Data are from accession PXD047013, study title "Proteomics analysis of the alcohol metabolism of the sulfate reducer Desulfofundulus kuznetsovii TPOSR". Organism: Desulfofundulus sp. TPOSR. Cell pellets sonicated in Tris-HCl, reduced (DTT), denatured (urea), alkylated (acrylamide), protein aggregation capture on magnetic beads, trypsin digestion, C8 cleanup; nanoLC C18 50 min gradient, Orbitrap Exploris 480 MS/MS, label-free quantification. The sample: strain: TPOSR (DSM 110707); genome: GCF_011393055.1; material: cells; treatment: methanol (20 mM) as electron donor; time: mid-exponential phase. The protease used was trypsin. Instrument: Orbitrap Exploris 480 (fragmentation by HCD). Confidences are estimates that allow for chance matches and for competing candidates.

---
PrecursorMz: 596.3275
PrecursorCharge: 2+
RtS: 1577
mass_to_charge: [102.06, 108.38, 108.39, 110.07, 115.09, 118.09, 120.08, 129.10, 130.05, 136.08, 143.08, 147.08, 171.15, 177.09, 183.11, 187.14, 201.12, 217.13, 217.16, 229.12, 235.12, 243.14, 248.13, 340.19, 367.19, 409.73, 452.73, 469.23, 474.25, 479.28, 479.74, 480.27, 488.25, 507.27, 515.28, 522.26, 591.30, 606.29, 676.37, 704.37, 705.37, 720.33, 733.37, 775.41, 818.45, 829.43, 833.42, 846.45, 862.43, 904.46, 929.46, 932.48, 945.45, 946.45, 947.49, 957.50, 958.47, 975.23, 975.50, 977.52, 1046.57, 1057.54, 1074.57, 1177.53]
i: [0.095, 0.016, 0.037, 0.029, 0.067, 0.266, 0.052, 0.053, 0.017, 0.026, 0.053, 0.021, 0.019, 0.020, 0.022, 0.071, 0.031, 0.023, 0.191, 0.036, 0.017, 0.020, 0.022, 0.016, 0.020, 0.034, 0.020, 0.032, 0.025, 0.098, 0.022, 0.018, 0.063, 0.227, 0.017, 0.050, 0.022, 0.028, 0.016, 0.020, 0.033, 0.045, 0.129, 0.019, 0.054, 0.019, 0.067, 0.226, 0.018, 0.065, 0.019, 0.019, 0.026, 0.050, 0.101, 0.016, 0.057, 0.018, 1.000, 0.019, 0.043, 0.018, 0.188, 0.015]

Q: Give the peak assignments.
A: y1 +V at 118.09, y2 +V at 217.16, b2 +AA at 143.08, b5 +LNH at 507.27, b7 +PE at 733.37, b7²⁺ at 367.19, b8 +L at 846.45, b9 +E at 975.50, b9²⁺ at 488.25, b10 +V at 1074.57, b8-NH3 at 829.43, b9-NH3 at 958.47, b10-NH3 at 1057.54, a2 at 115.09, a5 at 479.28, a7 at 705.37, a8 at 818.45, a10 at 1046.57, int. EV-CO at 201.12, int. EV at 229.12, int. HP at 235.12, int. EL at 243.14, int. PEL at 340.19, int. PELE at 469.23, Imm-E at 102.06, Imm-H at 110.07

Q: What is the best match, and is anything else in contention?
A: AALNHPELEVV (secure)

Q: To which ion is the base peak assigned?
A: The peak at m/z 975.50 is assigned to b9, which represents the first 9 residues (AALNHPELE), charge 1+.

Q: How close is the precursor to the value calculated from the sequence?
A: m/z (calc) = 596.3220; error = +9.1 ppm.

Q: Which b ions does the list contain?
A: b2, b5, b7, b8, b9 and b10.

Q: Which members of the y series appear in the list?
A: y1 and y2.